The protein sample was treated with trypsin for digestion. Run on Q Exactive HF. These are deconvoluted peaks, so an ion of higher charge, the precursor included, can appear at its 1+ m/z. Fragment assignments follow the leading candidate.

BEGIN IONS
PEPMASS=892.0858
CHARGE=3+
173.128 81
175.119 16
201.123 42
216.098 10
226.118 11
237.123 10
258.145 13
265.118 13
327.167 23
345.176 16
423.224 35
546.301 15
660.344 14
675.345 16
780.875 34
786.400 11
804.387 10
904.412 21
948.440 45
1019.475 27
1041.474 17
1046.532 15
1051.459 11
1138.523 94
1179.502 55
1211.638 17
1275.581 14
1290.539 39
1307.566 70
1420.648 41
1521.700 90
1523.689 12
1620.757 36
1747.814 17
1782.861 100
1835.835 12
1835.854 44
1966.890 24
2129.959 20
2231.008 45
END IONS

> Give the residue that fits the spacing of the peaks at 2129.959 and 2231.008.
The peaks are 101.049 apart, matching threonine (T) with residue mass 101.048.

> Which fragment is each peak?
173.13 -> a2 | 175.12 -> y1 | 201.12 -> b2 | 216.10 -> internal-SQ | 237.12 -> internal-TY-CO | 258.15 -> b3 | 265.12 -> internal-TY | 327.17 -> b4-H2O | 345.18 -> b4 | 546.30 -> y4 | 675.35 -> y5 | 804.39 -> y6 | 948.44 -> y8 | 1019.48 -> y9 | 1179.50 -> y10 | 1290.54 -> y11-NH3 | 1307.57 -> y11 | 1420.65 -> y12 | 1521.70 -> y13 | 1620.76 -> y14 | 1835.85 -> y16 | 1966.89 -> y17 | 2129.96 -> y18 | 2231.01 -> y19

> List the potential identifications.
SLGSVTYMSQVTIQC[Carbamidomethyl]AGSEEKNER (near certain)

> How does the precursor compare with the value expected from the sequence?
A theoretical m/z of 892.0864 puts the error at -0.7 ppm.